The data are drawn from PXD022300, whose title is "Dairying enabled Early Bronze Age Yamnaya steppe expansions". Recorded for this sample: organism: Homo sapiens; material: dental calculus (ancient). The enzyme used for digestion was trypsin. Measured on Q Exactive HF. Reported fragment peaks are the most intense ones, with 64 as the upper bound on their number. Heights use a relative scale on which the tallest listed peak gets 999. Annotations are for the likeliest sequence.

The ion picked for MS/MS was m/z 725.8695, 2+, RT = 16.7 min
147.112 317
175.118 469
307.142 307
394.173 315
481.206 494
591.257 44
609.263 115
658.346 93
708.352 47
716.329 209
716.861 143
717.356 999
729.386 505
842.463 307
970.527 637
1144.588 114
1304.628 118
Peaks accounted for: 147.112 is y1, 307.142 is y2, 394.173 is y3, 481.206 is y4, 591.257 is y5-H2O, 609.263 is y5, 658.346 is b6, 716.861 is prec-H2O²⁺, 717.356 is prec-NH3²⁺, 729.386 is b7, 842.463 is b8, 970.527 is b9, 1144.588 is b11, 1304.628 is b12
Leading candidate: RTETVAAIQSSC[+57.0215]K (99%)
Precursor mass error: -0.1 ppm
Bonds covered: 7 of 12
Precursor neutral mass: 1449.724 Da